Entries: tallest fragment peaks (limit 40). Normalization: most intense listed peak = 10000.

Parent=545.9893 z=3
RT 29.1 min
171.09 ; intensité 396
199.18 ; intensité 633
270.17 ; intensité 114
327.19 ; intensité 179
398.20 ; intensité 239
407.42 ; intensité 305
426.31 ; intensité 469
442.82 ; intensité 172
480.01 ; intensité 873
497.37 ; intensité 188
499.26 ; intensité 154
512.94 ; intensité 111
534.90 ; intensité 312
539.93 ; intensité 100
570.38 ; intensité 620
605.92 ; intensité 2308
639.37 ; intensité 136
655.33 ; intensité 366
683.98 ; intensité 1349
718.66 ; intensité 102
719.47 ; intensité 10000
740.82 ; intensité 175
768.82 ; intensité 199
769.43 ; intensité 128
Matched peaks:
407.42,y4++
534.90,y7++
570.38,y8++
605.92,y9++
655.33,y10++
683.98,y11++
719.47,y12++
480.01,y12+++
199.18,b2
270.17,b3
327.19,b4
426.31,b5
639.37,b8
171.09,a2
Top candidate: VVAGVAAALAHK[TMT6plex]YH
Match confidence: 0.99
Modified residues: a TMT 6/10/11-plex tag on K12; Chemical formula: C73[13C]4H123N20[15N]O18; Mass error: +0.1 ppm; Matched intensity: 92%; Bond coverage: 8 of 13; Measured neutral mass: 1634.946 Da

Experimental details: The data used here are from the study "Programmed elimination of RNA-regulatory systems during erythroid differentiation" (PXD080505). Species in the dataset: Homo sapiens and Mus musculus. The study asks how the CTLH (GID) ubiquitin ligase complex, directed by YPEL5, eliminates RNA-regulatory proteins during late erythropoiesis. These runs are the 12 basic reversed-phase fractions of one TMT-multiplexed proteomics experiment on sorted blood reticulocytes, apparently comparing mice deficient in UBE2H or MAEA (CTLH pathway components) with controls. The sample: material: sorted blood reticulocytes; method: TMT multiplexed, SPS-MS3 with FAIMS; fraction: BPRP fraction 05. The digest was prepared with trypsin. Fragmented by CID. Fragment masses are of low resolution, good to about 0.5 m/z.